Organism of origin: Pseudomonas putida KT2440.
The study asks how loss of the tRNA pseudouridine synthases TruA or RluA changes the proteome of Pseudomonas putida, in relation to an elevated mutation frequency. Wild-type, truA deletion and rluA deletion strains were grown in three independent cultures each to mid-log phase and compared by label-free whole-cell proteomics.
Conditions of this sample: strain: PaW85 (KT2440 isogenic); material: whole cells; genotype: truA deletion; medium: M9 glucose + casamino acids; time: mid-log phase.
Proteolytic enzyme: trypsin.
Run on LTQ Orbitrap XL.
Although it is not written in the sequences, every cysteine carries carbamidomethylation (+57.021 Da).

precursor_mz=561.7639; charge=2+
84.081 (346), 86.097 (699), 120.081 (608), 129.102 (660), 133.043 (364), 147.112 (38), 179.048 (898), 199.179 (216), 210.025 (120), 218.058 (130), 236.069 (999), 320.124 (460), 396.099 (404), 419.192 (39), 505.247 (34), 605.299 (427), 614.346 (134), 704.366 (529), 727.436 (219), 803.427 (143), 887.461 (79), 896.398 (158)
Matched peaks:
ion	m/z
y1+ +C	179.05
y2+ +G	236.07
y3+ +C	396.10
b6+	614.35
b7+ +L	727.44
b8+ +C	887.46
y2-H2O+	218.06
K-NH3 immonium	84.08
L/I immonium	86.10
C(cam) immonium	133.04
Interpretation: KVIDSALCGC (0.65); else KVLDSALCGC (0.25)
Leucine and isoleucine cannot be told apart here.
Precursor neutral mass: 1121.513 Da